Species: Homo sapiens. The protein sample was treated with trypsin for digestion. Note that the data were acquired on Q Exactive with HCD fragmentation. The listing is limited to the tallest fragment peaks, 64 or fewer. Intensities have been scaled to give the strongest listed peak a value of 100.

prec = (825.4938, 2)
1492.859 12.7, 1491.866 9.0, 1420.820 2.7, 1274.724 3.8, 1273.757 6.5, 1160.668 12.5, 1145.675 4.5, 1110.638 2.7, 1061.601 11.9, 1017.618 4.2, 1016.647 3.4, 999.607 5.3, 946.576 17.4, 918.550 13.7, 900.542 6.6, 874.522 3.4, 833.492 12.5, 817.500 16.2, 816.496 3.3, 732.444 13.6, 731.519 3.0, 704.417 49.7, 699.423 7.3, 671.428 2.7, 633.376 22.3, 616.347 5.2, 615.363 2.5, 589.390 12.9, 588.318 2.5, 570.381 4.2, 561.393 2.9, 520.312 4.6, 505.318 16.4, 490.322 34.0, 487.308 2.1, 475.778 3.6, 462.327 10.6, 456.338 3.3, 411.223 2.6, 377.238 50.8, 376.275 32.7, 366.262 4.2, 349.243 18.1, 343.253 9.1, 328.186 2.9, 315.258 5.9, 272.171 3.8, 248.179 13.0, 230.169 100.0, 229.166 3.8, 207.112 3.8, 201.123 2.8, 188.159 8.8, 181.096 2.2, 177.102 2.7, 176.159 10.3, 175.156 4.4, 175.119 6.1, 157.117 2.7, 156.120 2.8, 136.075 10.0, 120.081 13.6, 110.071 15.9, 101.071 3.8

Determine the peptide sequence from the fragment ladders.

Neutral precursor mass: 1648.973 Da, from m/z 825.4938 at charge 2+.

y ions: C-terminus first, starting mass water plus a proton (19.018):
y1 376.275: +357.257 = K(+229.16)
y2 505.318: +129.043 = E
y3 633.376: +128.058 = Q
y4 732.444: +99.068 = V
y5 833.492: +101.048 = T
y6 946.576: +113.084 = L/I
y7 1061.601: +115.025 = D
y8 1160.668: +99.067 = V
y9 1273.757: +113.089 = L/I
Between the last y ion and the whole peptide (MH+): 376.22 = F with the terminal +229.16

Take a proton (1.007) as the start and read the b series from the N-terminus:
b1 377.238: +376.231 = F with the terminal +229.16
b2 490.322: +113.084 = L/I
b3 589.390: +99.068 = V
b4 704.417: +115.027 = D
b5 817.500: +113.083 = L/I
b6 918.550: +101.050 = T
b7 1017.618: +99.068 = V
b8 1145.675: +128.057 = Q
b9 1274.724: +129.049 = E
From the last b ion to the whole peptide (MH+, less water): 357.25 = K(+229.16)

Result: [TMT6plex]-FIVDLTVQEK[TMT6plex], 1648.981 Da (calculated). Telling L from I takes more than these masses.

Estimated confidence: 99%
Assigned peaks:
  101.071 immonium Q
  120.081 immonium F
  201.123 int(TV)
  230.169 tag ion
  328.186 int(IVD)
  349.243 a1
  376.275 y1
  377.238 b1
  462.327 a2
  487.308 y2-H2O
  490.322 b2
  505.318 y2
  561.393 a3
  589.390 b3
  615.363 y3-H2O
  616.347 y3-NH3
  633.376 y3
  704.417 b4
  732.444 y4
  816.496 p-H2O^2+
  817.500 b5
  833.492 y5
  900.542 b6-H2O
  918.550 b6
  946.576 y6
  999.607 b7-H2O
  1017.618 b7
  1061.601 y7
  1145.675 b8
  1160.668 y8
  1273.757 y9
  1274.724 b9